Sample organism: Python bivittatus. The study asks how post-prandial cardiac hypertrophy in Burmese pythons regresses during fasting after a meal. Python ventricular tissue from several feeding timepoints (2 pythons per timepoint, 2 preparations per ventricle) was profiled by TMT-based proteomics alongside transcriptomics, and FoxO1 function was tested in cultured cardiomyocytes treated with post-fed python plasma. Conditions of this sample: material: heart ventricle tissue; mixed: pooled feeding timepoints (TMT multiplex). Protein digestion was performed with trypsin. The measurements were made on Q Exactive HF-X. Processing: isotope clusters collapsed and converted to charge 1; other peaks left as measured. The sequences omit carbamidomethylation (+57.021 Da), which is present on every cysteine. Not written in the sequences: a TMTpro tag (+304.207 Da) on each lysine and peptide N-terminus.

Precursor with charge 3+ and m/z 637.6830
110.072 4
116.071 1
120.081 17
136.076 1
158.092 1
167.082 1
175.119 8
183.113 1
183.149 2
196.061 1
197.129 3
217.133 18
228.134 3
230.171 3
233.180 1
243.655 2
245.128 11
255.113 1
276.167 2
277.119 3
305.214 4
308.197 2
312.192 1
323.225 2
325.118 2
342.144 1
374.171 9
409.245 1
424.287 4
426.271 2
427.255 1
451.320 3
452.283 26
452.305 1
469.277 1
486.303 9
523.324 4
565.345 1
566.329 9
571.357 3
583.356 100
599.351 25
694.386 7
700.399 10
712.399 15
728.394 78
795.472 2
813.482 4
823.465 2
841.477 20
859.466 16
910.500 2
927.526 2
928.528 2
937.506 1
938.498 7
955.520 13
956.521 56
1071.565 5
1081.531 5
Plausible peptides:
* FFEINPFEPPITR, probability 99%
Mods: only the fixed ones
Monoisotopic mass: 1910.0263 Da
Cleavages seen: 11 of 12
Observed mass: 1910.027 Da
What each peak is: y1 at 175.119, y2 at 276.167, y4 at 486.303, y4 2+ at 243.655, y5 at 583.356, y6 at 712.399, y7 at 859.466, y8 at 956.521, b1 at 452.283, b2 at 599.351, b3 at 728.394, b4 at 841.477, b5 at 955.520, y1-NH3 at 158.092, y4-NH3 at 469.277, y5-H2O at 565.345, y5-NH3 at 566.329, y6-H2O at 694.386, b4-H2O at 823.465, b5-H2O at 937.506, b5-NH3 at 938.498, a1 at 424.287, a2 at 571.357, a3 at 700.399, a4 at 813.482, a5 at 927.526, int(PF-CO) at 217.133, int(IN) at 228.134, int(PF) at 245.128, int(FE) at 277.119, int(PPI) at 308.197, int(PIT) at 312.192, int(PFE) at 374.171, int(PPIT) at 409.245, Imm-F at 120.081, intact tag at 305.214